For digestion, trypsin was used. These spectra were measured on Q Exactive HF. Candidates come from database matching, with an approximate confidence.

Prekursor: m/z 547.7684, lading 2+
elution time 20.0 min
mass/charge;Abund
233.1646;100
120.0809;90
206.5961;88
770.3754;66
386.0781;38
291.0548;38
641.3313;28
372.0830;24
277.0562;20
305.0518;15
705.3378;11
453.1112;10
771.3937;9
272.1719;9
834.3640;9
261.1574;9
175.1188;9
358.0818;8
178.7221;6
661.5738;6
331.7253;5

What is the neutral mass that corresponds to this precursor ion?
That works out to 1093.522 Da: (m/z − 1.00728) × 2.

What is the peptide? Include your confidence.
FIENATM(ox)PR [near certain]

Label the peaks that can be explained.
a_2 233.1646
F immonium 120.0809
y_7-CH4SO 770.3754
y_6-CH4SO 641.3313
y_6 705.3378
y_2 272.1719
y_7 834.3640
b_2 261.1574
y_1 175.1188

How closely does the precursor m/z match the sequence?
m/z calculated: 547.7686. Resulting error: -0.3 ppm.

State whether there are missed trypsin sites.
No.

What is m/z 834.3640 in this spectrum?
For m/z 834.3640, the assignment is y_7: the last 7 residues (ENATMPR), charge 1+.